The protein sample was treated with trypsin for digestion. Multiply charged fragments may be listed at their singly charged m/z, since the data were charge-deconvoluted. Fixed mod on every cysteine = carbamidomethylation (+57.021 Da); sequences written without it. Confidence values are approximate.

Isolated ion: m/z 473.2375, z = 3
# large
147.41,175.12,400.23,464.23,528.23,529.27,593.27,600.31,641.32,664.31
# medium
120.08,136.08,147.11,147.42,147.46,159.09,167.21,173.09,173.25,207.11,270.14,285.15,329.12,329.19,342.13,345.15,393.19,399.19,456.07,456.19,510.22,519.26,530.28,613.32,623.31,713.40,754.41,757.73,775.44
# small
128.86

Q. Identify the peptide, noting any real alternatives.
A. PATEELLAEAAM(ox)R
Estimated confidence: confident, 99%

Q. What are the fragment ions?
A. 641.32 is b6 | 600.31 is y6-64 | 528.23 is b5 | 664.31 is y6 | 593.27 is y5 | 464.23 is y4 | 400.23 is y4-64 | 175.12 is y1 | 329.19 is y3-64 | 393.19 is y3 | 754.41 is b7 | 399.19 is b4 | 510.22 is b5-18 | 173.09 is int(AT) | 623.31 is b6-18 | 613.32 is a6 | 713.40 is y7-64 | 270.14 is b3

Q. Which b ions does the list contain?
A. b3, b4, b5, b6 and b7.

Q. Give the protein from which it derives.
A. Regulatory protein zeste (LOC113498421, A0A7E5W0Y7, Trichoplusia ni), residues 146 to 158.

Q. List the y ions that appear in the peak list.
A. y1, y3, y4, y5 and y6.

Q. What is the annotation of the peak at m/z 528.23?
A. m/z 528.23 is b5: the first 5 residues (PATEE), charge 1+.